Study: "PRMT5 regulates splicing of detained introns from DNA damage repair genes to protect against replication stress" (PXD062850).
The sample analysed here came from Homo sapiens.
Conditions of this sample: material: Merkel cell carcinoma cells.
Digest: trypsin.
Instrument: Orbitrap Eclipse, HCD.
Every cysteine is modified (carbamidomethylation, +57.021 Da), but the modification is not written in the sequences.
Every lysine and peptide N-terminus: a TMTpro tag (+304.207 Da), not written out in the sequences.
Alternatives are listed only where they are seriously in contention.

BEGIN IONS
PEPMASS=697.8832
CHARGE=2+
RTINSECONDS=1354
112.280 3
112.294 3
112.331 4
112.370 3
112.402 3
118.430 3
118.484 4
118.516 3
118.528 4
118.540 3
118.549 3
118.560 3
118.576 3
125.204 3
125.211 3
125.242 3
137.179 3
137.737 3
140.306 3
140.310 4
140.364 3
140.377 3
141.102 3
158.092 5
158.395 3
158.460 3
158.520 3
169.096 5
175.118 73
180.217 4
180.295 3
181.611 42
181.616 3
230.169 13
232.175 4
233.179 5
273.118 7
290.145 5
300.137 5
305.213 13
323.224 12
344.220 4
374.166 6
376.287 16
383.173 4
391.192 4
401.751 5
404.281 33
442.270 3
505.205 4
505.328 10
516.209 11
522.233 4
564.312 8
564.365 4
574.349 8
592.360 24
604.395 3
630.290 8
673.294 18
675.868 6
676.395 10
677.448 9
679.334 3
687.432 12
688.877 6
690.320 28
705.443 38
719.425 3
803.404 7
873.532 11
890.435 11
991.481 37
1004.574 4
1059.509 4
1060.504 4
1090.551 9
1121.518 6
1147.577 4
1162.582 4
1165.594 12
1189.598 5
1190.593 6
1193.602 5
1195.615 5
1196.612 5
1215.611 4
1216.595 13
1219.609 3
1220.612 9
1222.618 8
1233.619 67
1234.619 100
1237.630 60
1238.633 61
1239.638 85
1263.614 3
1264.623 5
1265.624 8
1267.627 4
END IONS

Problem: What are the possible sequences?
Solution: VTSLPAMTDR
ID confidence: very strong
Other contenders: none

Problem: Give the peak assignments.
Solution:
158.09 → y1-NH3
175.12 → y1
273.12 → y2-NH3
290.15 → y2
300.14 → PAM internal
305.21 → cleaved tag
374.17 → y3-NH3
376.29 → a1
391.19 → y3
404.28 → b1
505.21 → y4-NH3
505.33 → b2
516.21 → PAMTD internal
522.23 → y4
564.37 → a3
574.35 → b3-H2O
592.36 → b3
673.29 → y6-NH3
677.45 → a4
687.43 → b4-H2O
688.88 → precursor-H2O²⁺
690.32 → y6
705.44 → b4
803.40 → y7
873.53 → b6
890.44 → y8
991.48 → y9
1004.57 → b7